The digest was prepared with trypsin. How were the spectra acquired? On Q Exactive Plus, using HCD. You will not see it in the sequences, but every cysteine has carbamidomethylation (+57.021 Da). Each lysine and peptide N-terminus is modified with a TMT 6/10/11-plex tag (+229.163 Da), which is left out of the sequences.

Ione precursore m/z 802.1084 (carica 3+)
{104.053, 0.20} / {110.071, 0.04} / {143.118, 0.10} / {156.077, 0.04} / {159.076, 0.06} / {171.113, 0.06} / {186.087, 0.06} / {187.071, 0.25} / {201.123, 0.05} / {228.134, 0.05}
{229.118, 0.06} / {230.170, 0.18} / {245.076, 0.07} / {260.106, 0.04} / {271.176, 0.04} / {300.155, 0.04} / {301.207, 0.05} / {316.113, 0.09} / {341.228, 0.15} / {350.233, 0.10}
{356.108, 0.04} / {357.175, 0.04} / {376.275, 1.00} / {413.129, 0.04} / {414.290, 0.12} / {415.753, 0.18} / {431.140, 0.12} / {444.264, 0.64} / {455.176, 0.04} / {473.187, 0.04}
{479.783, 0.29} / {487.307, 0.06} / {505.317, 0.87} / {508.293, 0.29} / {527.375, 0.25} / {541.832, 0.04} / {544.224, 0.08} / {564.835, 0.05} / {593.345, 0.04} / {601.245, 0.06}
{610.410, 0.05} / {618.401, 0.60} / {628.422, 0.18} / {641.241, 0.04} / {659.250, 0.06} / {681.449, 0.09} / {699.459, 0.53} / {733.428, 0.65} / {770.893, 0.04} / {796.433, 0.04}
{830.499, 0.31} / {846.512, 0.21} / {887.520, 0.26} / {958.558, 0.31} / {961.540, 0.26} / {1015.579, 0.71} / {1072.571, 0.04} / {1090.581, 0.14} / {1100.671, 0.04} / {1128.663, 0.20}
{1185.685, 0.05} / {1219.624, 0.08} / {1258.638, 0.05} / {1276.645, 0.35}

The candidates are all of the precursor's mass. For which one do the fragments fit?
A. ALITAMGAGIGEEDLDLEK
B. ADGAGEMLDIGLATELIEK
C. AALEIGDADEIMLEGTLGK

A, i.e. ALITAMGAGIGEEDLDLEK. Match counts for b and y ions: 20 for A, 4 for B and 2 for C.

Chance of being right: 0.99
Labelled peaks: 376.28 (y1), 505.32 (y2), 618.40 (y3), 733.43 (y4), 846.51 (y5), 961.54 (y6), 1090.58 (y7), 1219.62 (y8), 1276.65 (y9), 301.21 (b1), 414.29 (b2), 527.38 (b3), 628.42 (b4), 699.46 (b5), 830.50 (b6), 887.52 (b7), 958.56 (b8), 1015.58 (b9), 1128.66 (b10), 1185.69 (b11), 487.31 (y2-H2O), 1072.57 (y7-H2O), 1258.64 (y9-H2O), 610.41 (b4-H2O), 681.45 (b5-H2O), 1100.67 (a10), 796.43 (precursor-NH3(3+)), 143.12 (internal-GI-CO), 159.08 (internal-GE-CO), 171.11 (internal-GI), 186.09 (internal-GAG), 187.07 (internal-GE), 201.12 (internal-DL-CO), 228.13 (internal-GIG), 229.12 (internal-DL), 245.08 (internal-ED), 260.11 (internal-AMG), 300.16 (internal-IGE), 316.11 (internal-GEE), 357.18 (internal-GIGE), 431.14 (internal-GEED), 473.19 (internal-EDLD), 104.05 (imm M), 230.17 (cleaved tag)